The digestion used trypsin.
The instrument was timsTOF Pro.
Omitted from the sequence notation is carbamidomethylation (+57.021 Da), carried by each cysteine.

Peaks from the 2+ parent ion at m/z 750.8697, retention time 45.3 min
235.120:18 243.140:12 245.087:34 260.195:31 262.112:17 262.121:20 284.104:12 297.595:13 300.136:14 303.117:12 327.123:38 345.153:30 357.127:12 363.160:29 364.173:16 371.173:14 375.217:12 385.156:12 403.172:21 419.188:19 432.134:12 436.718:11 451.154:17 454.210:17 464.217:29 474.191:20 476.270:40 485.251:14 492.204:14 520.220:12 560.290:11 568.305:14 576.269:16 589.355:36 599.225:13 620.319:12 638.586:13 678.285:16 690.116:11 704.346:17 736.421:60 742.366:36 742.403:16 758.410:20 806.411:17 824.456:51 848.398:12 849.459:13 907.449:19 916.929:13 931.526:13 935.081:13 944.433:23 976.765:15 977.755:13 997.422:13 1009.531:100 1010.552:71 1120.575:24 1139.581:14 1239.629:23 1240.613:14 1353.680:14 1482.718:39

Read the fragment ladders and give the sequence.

The neutral mass calculated from the precursor m/z 750.8697 and charge 2+ is 1499.725 Da.

Reading the y ions from the C-terminus, with water plus a proton (19.018) as the start:
y2 260.195: +241.177 = a gap (could be K + L/I, in either order)
y3 375.217: +115.022 = D
y4 476.270: +101.053 = T
y5 589.355: +113.085 = L/I
y6 736.421: +147.066 = F
y8 1009.531: +273.110 = a gap (could be C(+57.02) + L/I, or S + W, in either order)
y10 1239.629: +230.098 = a gap (could be E + T, or M + V, in either order)
y11 1353.680: +114.051 = N
From the last y ion to the intact peptide (MH+): 147.05 = F

Start at 1.007 (a proton) and follow the b series from the N-terminus:
b2 262.121: +261.114 = a gap (could be F + N, in either order)
b3 363.160: +101.039 = T
b4 492.204: +129.044 = E
b5 678.285: +186.081 = W

Across the two ladders, b 678.285 to the complement of y 736.421: 87.03 = S

So far the sequence reads FNTEWSFLTD[241.177], with masses in place of the unread parts. L stands for leucine or isoleucine, which have the same mass.

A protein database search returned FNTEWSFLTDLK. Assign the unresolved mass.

241.177 Da is LK, whose residues add up to 241.179.
The peptide's calculated mass is 1499.730 Da.

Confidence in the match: high, 99%
Fragment assignments: y2+ at 260.195, y3+ at 375.217, y4+ at 476.270, y5+ at 589.355, y6+ at 736.421, y8+ at 1009.531, y10+ at 1239.629, y10++ at 620.319, y11+ at 1353.680, b2+ at 262.121, b3+ at 363.160, b4+ at 492.204, b5+ at 678.285, y9-H2O+ at 1120.575, b3-H2O+ at 345.153, b4-H2O+ at 474.191, prec-NH3++ at 742.366